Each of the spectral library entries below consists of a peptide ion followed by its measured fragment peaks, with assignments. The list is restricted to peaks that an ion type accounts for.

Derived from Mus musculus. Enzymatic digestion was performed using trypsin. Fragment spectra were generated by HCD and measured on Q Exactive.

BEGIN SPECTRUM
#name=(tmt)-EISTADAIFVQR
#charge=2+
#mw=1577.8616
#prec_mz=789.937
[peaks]
(101.071, 9)[Imm-Q] (102.055, 9)[Imm-E]
(112.087, 9)[Imm-R-NH3] (120.081, 47)[Imm-F]
(158.092, 10)[y1-NH3] (175.119, 73)[y1]
(228.134, 7)[VQ internal] (230.170, 100)[tag ion]
(286.151, 20)[y2-NH3] (303.176, 8)[y2]
(331.217, 34)[a1] (359.212, 64)[b1]
(385.218, 6)[y3-NH3] (444.302, 10)[a2]
(472.297, 24)[b2] (549.315, 7)[y4]
(559.329, 13)[b3] (660.378, 10)[b4]
(731.415, 7)[b5] (733.434, 68)[y6]
(780.932, 8)[p-H2O 2+] (846.439, 51)[b6]
(917.476, 55)[b7] (919.500, 10)[y8]
(1020.549, 8)[y9] (1030.559, 25)[b8]
(1107.578, 26)[y10] (1177.633, 13)[b9]
(1220.662, 26)[y11]
END SPECTRUM
Match probability: 0.99

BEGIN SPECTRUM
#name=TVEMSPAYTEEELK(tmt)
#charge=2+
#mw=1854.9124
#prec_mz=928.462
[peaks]
(102.055, 11)[Imm-E] (136.075, 13)[Imm-Y]
(141.102, 14)[PA-CO internal] (167.081, 6)[SP-H2O internal]
(169.097, 36)[PA internal] (173.128, 100)[a2]
(185.092, 13)[SP internal] (201.123, 80)[b2]
(219.079, 6)[MS internal] (229.118, 12)[VE internal]
(230.170, 87)[tag ion] (233.095, 9)[EM-CO internal]
(243.079, 9)[EM-H2O internal] (256.129, 13)[SPA internal]
(261.090, 10)[EM internal] (312.155, 6)[b3-H2O]
(330.165, 50)[b3] (332.160, 14)[PAY internal]
(372.176, 6)[EEL internal] (376.275, 74)[y1]
(433.208, 8)[PAYT internal] (489.359, 42)[y2]
(618.401, 31)[y3] (747.443, 30)[y4]
(858.477, 6)[y5-H2O] (876.485, 28)[y5]
(977.533, 52)[y6] (1140.597, 29)[y7]
(1211.632, 13)[y8] (1308.686, 55)[y9]
(1395.721, 13)[y10]
END SPECTRUM
Match probability: 0.99